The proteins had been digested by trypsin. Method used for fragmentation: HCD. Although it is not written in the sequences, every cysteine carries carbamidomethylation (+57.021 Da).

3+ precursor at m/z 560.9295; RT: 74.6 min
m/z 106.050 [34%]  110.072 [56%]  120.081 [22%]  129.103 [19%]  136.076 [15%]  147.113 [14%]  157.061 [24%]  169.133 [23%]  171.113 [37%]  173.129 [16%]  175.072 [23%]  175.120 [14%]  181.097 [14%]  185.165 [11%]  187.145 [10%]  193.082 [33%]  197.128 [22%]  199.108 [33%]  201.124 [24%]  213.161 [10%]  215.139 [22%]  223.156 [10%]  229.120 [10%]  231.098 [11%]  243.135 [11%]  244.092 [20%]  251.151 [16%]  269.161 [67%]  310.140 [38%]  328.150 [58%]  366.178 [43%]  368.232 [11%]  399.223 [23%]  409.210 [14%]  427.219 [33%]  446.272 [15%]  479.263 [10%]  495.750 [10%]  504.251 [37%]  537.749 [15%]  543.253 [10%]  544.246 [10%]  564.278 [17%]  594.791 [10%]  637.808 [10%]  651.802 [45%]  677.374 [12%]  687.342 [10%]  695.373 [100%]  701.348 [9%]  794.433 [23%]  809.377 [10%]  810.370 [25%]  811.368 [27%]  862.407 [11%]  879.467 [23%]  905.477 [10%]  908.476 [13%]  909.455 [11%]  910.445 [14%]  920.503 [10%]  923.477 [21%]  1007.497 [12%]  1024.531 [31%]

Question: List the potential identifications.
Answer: DIHINWTGHGGNVSSS - 0.99

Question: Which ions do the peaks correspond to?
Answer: y1 = 106.05, H immonium = 110.07, y2-H2O = 175.07, y2 = 193.08, a2 = 201.12, b2 = 229.12, b3 = 366.18, b4 = 479.26, b11 2+ = 594.79, b12 2+ = 651.80, b13 2+ = 701.35

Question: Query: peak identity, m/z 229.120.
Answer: It is b2 at m/z 229.120: the first 2 residues (DI), charge 1+.